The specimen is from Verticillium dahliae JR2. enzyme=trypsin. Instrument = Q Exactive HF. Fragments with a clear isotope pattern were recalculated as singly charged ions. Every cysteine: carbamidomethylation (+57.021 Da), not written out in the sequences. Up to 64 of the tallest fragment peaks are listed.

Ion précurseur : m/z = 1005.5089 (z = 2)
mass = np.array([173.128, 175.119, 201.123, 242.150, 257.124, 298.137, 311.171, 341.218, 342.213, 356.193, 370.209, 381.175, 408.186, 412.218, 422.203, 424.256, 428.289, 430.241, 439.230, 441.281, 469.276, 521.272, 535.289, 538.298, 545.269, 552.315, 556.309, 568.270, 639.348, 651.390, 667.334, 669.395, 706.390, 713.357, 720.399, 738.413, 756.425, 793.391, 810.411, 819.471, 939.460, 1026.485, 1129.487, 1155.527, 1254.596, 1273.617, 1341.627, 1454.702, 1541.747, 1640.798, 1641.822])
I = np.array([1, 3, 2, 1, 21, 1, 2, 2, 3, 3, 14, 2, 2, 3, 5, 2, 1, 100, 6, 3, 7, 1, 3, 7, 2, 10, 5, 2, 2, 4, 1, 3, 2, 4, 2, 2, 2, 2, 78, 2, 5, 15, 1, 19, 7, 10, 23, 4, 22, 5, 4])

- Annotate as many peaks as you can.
  int SL-CO = 173.13, y1 = 175.12, int SL = 201.12, int QI = 242.15, b3 = 257.12, int QIV = 341.22, a4 = 342.21, b4 = 370.21, int PPAD = 381.18, y4 = 430.24, a5 = 441.28, b5 = 469.28, b6-H2O = 538.30, y5 = 545.27, b6 = 556.31, b7 = 669.40, y7 = 713.36, b8-H2O = 738.41, b8 = 756.43, y8-NH3 = 793.39, y8 = 810.41, y9 = 939.46, y10 = 1026.49, y11 = 1155.53, y12 = 1254.60, y13 = 1341.63, y14 = 1454.70, y15 = 1541.75

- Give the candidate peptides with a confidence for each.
  - GAQIVSLSVESEPPADPSAR | very high, 99%

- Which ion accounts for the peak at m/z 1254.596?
  The ion observed at m/z 1254.596 is y12. It represents the last 12 residues (VESEPPADPSAR), charge 1+.

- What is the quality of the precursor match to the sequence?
  The error is -1.6 ppm relative to the theoretical m/z of 1005.5106.

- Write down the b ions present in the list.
  b3, b4, b5, b6, b7 and b8.